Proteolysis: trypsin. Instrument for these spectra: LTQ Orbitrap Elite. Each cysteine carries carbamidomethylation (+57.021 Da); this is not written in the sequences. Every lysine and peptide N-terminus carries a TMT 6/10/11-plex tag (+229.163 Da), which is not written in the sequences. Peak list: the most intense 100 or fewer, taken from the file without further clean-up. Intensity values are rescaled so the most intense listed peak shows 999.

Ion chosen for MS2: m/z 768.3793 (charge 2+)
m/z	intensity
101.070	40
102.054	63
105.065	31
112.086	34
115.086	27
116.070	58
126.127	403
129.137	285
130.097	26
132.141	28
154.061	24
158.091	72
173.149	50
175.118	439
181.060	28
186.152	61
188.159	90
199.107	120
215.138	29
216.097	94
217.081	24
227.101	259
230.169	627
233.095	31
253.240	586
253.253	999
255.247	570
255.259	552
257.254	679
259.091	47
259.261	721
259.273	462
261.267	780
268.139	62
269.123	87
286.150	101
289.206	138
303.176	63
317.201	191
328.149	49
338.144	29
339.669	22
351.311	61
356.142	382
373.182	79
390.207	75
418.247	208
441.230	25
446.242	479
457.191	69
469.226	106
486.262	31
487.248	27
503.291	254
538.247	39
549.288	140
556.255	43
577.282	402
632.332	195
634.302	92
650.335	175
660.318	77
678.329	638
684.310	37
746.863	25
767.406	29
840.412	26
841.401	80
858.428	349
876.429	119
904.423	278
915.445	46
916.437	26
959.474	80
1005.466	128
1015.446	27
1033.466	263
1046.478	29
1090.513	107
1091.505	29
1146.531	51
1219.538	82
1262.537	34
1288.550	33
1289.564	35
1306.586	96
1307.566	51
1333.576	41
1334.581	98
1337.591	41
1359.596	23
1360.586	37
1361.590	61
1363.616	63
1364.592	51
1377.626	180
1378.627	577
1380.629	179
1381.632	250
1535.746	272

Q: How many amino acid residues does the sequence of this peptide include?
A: The peptide has 11 residues.

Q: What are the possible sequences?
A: SEMTPEELSQR
ID confidence: 99%

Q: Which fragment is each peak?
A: 101.070 [imm Q]; 102.054 [imm E]; 112.086 [imm R-NH3]; 126.127 [tag reporter]; 129.137 [tag reporter]; 158.091 [y1-NH3]; 175.118 [y1]; 230.169 [tag ion]; 286.150 [y2-NH3]; 289.206 [a1]; 303.176 [y2]; 317.201 [b1]; 328.149 [internal TPE]; 356.142 [internal PEE]; 373.182 [y3-NH3]; 390.207 [y3]; 418.247 [a2]; 446.242 [b2]; 457.191 [internal TPEE]; 469.226 [internal PEEL]; 486.262 [y4-NH3]; 503.291 [y4]; 549.288 [a3]; 556.255 [internal PEELS]; 577.282 [b3]; 632.332 [y5]; 650.335 [a4]; 660.318 [b4-H2O]; 678.329 [b4]; 840.412 [y7-H2O]; 841.401 [y7-NH3]; 858.428 [y7]; 876.429 [a6]; 904.423 [b6]; 959.474 [y8]; 1005.466 [a7]; 1015.446 [b7-H2O]; 1033.466 [b7]; 1090.513 [y9]; 1535.746 [p]